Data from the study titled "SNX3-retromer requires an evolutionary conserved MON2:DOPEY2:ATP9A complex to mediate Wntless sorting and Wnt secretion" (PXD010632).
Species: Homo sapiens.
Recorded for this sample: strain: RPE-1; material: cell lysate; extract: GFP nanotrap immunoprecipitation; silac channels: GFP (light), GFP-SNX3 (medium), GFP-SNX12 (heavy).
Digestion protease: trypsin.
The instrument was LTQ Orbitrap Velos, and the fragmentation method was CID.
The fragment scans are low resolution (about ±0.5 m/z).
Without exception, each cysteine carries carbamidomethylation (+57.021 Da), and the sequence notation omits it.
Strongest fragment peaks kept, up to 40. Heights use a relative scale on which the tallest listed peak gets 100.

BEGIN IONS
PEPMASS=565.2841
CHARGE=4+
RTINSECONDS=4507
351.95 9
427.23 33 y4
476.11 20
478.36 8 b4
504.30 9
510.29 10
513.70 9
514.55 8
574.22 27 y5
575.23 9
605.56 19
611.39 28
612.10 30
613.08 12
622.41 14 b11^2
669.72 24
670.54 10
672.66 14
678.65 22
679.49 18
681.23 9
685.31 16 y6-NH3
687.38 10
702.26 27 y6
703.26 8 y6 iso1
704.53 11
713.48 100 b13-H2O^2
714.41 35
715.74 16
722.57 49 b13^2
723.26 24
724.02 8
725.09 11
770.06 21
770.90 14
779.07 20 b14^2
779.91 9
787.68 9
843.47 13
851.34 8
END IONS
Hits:
1. NHILPPMDHSTISLQM(+15.99)GTNK(+8.01)	99%
Bond coverage: 6 of 19 | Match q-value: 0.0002 | From protein: Calponin-2 (CNN2, Q99439) | Location: 195-214 | Organism: Homo sapiens | Precursor neutral mass: 2257.107 Da | Residues whose order the peaks leave open: N1-L4, P5-T11, I12-S13, G17-K20